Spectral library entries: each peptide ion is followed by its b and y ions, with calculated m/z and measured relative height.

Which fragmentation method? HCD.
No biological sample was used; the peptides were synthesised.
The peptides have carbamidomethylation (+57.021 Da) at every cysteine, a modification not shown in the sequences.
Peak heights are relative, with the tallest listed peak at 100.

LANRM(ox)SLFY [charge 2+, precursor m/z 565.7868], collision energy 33
m=182.081 i=54.00 [y1]
m=185.128 i=18.99 [b2]
m=301.658 i=2.00 [b5²⁺]
m=329.150 i=56.98 [y2]
m=345.174 i=13.00 [b6²⁺]
m=401.716 i=3.00 [b7²⁺]
m=455.272 i=5.00 [b4]
m=475.250 i=2.00 [b8²⁺]
m=602.308 i=4.00 [b5]
m=689.340 i=42.99 [b6]
m=802.424 i=100.00 [b7]
m=832.402 i=2.00 [y6]
m=946.445 i=14.00 [y7]
m=949.492 i=31.01 [b8]
m=1017.482 i=10.00 [y8]

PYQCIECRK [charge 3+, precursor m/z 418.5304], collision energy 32
m=147.113 i=6.00 [y1]
m=232.126 i=9.00 [y3²⁺]
m=261.123 i=22.00 [b2]
m=296.647 i=2.00 [y4²⁺]
m=303.214 i=9.00 [y2]
m=353.189 i=5.00 [y5²⁺]
m=389.182 i=40.99 [b3]
m=433.205 i=20.00 [y6²⁺]
m=463.245 i=71.00 [y3]
m=497.234 i=18.01 [y7²⁺]
m=549.213 i=30.00 [b4]
m=578.766 i=49.00 [y8²⁺]
m=592.287 i=100.00 [y4]
m=705.371 i=37.01 [y5]
m=865.402 i=73.00 [y6]
m=993.460 i=6.00 [y7]

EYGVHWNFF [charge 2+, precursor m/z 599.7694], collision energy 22
m=166.086 i=100.00 [y1]
m=293.113 i=11.00 [b2]
m=313.155 i=42.99 [y2]
m=350.135 i=2.00 [b3]
m=443.696 i=4.00 [b7²⁺]
m=517.230 i=21.00 [b8²⁺]
m=535.248 i=1.00 [y8²⁺]
m=586.262 i=6.00 [b5]
m=613.277 i=2.00 [y4]
m=750.336 i=9.00 [y5]
m=772.341 i=5.00 [b6]
m=849.404 i=2.00 [y6]
m=886.384 i=33.01 [b7]
m=906.426 i=37.99 [y7]
m=1033.453 i=54.00 [b8]
m=1069.489 i=2.00 [y8]

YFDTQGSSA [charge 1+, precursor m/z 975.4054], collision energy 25
m=177.087 i=4.00 [y2]
m=264.119 i=3.00 [y3]
m=311.139 i=35.01 [b2]
m=321.140 i=4.00 [y4]
m=426.166 i=62.01 [b3]
m=449.199 i=79.00 [y5]
m=527.214 i=60.99 [b4]
m=550.247 i=48.00 [y6]
m=655.272 i=100.00 [b5]
m=665.274 i=26.00 [y7]
m=712.294 i=56.01 [b6]
m=799.326 i=56.98 [b7]
m=812.342 i=7.00 [y8]
m=886.358 i=34.01 [b8]

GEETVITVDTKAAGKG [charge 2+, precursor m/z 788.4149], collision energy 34
m=187.071 i=100.00 [b2]
m=204.134 i=8.00 [y2]
m=261.156 i=12.00 [y3]
m=316.114 i=42.99 [b3]
m=332.193 i=17.00 [y4]
m=403.230 i=22.00 [y5]
m=417.162 i=50.98 [b4]
m=423.738 i=3.00 [y9²⁺]
m=474.261 i=7.00 [y10²⁺]
m=516.230 i=23.00 [b5]
m=530.803 i=6.00 [y11²⁺]
m=531.325 i=22.00 [y6]
m=580.338 i=4.00 [y12²⁺]
m=629.314 i=5.00 [b6]
m=630.862 i=3.00 [y13²⁺]
m=632.373 i=37.01 [y7]
m=695.383 i=2.00 [y14²⁺]
m=747.400 i=42.99 [y8]
m=846.468 i=32.01 [y9]
m=947.516 i=99.02 [y10]
m=1060.600 i=96.00 [y11]
m=1159.668 i=20.00 [y12]
m=1244.637 i=2.00 [b12]
m=1260.716 i=8.00 [y13]
m=1389.758 i=3.00 [y14]

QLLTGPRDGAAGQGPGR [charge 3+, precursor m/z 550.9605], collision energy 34
m=165.100 i=3.00 [y3²⁺]
m=175.119 i=20.00 [y1]
m=242.150 i=8.00 [b2]
m=329.193 i=7.00 [y3]
m=355.234 i=3.00 [b3]
m=386.215 i=16.00 [y4]
m=514.273 i=9.00 [y5]
m=569.304 i=3.00 [b12²⁺]
m=569.789 i=17.00 [y12²⁺]
m=571.295 i=16.00 [y6]
m=598.300 i=52.98 [y13²⁺]
m=642.332 i=10.00 [y7]
m=648.824 i=87.01 [y14²⁺]
m=705.366 i=100.00 [y15²⁺]
m=713.369 i=17.00 [y8]
m=761.908 i=18.01 [y16²⁺]
m=770.390 i=12.00 [y9]
m=885.417 i=3.00 [y10]

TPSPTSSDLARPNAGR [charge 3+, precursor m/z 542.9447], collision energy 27
m=199.108 i=23.00 [b2]
m=286.140 i=9.00 [b3]
m=427.751 i=11.00 [y8²⁺]
m=485.265 i=2.00 [y9²⁺]
m=514.273 i=2.00 [y5]
m=528.781 i=5.00 [y10²⁺]
m=572.297 i=12.00 [y11²⁺]
m=622.821 i=18.99 [y12²⁺]
m=662.828 i=2.00 [b13²⁺]
m=671.347 i=100.00 [y13²⁺]
m=714.863 i=77.00 [y14²⁺]
m=763.390 i=7.00 [y15²⁺]
m=773.331 i=2.00 [b8]

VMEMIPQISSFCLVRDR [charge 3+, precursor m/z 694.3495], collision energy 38
m=175.119 i=33.01 [y1]
m=231.116 i=26.00 [b2]
m=290.146 i=3.00 [y2]
m=360.159 i=35.01 [b3]
m=491.199 i=3.00 [b4]
m=570.285 i=2.00 [y9²⁺]
m=626.827 i=9.00 [y10²⁺]
m=690.856 i=8.00 [y11²⁺]
m=739.383 i=100.00 [y12²⁺]
m=795.925 i=14.00 [y13²⁺]
m=861.445 i=10.00 [y14²⁺]
m=925.966 i=17.00 [y15²⁺]
m=991.486 i=2.00 [y16²⁺]
m=1139.563 i=2.00 [y9]
m=1252.647 i=2.00 [y10]